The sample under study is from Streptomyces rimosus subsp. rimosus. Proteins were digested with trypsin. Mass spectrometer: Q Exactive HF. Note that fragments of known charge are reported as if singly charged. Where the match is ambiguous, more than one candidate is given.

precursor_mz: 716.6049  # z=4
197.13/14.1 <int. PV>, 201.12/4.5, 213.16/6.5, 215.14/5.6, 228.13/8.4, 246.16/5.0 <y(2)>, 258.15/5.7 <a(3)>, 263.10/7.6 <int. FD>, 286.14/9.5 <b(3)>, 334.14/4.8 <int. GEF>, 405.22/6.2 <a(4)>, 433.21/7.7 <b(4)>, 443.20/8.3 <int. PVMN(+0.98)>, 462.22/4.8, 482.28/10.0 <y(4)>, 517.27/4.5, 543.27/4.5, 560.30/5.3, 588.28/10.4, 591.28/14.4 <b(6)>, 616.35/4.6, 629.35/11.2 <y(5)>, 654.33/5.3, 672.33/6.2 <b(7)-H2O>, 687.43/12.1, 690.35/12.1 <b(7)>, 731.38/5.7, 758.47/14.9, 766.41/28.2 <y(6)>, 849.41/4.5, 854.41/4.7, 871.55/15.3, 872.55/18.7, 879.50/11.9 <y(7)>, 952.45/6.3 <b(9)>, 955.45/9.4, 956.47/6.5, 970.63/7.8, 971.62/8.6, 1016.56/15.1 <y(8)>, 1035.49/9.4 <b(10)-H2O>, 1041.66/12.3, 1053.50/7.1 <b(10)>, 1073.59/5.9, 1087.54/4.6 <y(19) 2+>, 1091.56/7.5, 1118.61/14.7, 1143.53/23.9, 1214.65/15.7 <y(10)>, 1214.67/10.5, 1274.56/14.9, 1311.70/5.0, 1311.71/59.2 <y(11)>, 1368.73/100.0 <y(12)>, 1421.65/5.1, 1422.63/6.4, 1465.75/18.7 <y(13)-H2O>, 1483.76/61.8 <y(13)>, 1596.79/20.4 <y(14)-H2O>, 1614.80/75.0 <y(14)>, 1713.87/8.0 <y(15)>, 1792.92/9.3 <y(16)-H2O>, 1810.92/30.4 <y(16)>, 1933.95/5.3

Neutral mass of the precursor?
Result 2862.390 Da; calc: (m/z − 1.00728) × 4.

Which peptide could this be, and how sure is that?
- VGEFSAVFDTPVMN(+0.98)GPPTHLHFHVAR [98%]

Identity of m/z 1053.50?
m/z 1053.50 corresponds to b(10), i.e. the first 10 residues (VGEFSAVFDT), charge 1+.

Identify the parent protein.
DNA-binding protein (SRIMR7_01325, A0ABY3YS66), residues 58 to 83.

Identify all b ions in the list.
b3, b4, b6, b7, b9 and b10.

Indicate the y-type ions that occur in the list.
y2, y4, y5, y6, y7, y8, y10, y11, y12, y13, y14, y15, y16 and y19.